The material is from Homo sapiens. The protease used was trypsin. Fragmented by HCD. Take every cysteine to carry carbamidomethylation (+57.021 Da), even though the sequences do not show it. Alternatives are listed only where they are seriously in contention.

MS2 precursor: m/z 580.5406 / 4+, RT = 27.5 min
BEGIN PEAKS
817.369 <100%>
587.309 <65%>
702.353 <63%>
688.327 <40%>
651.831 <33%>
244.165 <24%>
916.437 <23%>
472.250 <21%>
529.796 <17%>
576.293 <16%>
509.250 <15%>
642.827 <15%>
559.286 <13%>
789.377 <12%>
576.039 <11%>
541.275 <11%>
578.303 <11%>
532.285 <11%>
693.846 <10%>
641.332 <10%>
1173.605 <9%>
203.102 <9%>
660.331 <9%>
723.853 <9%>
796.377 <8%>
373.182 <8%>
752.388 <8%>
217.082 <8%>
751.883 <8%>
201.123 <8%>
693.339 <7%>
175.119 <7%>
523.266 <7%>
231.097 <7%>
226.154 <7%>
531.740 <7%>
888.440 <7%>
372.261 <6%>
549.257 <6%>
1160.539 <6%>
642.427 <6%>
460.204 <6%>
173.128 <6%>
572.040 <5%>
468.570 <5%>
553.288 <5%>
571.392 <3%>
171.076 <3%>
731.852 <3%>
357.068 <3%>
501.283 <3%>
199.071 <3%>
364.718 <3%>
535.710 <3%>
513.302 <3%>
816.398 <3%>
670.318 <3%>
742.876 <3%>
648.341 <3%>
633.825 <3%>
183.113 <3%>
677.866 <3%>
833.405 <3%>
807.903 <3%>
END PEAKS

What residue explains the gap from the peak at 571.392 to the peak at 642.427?
They sit 71.035 apart, and that matches alanine (A) (residue mass 71.037).

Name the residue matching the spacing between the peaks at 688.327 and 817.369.
The step is 129.042; glutamate (E) has residue mass 129.043 and matches it.

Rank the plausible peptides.
RSEVSEEVTEN(deam)GTEEAAKKPK
P(correct): 99%

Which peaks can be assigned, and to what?
817.369 is b7, 587.309 is y11^2, 702.353 is y13^2, 688.327 is b6, 651.831 is y12^2, 244.165 is y2, 916.437 is b8, 472.250 is b4, 529.796 is y10^2, 576.293 is prec-H2O^4 iso1, 509.250 is b9^2, 642.827 is y12-H2O^2, 559.286 is b5, 789.377 is a7, 576.039 is prec-H2O^4, 541.275 is b5-H2O, 578.303 is y11-H2O^2, 693.846 is y13-NH3^2, 1173.605 is y11, 203.102 is TE-CO internal, 660.331 is a6, 373.182 is b3, 752.388 is y14^2 iso1, 217.082 is SE internal, 751.883 is y14^2, 201.123 is VT internal, 693.339 is y13-H2O^2, 231.097 is TE internal, 226.154 is y2-H2O, 888.440 is a8, 372.261 is y3, 642.427 is y6, 173.128 is VT-CO internal, 468.570 is y13^3, 571.392 is y5, 501.283 is y9^2, 199.071 is SE-H2O internal, 816.398 is y15^2, 670.318 is b6-H2O, 742.876 is y14-H2O^2, 183.113 is VT-H2O internal, 807.903 is y15-NH3^2

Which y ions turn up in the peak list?
y2, y3, y5, y6, y9, y10, y11, y12, y13, y14 and y15.

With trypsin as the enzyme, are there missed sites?
Uncut after R1 and K18; total 2.

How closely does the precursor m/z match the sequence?
Calculated m/z 580.5382 implies an error of +4.1 ppm.

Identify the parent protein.
DNA-directed RNA polymerase I subunit RPA43 (POLR1F, Q3B726), residues 207 to 227.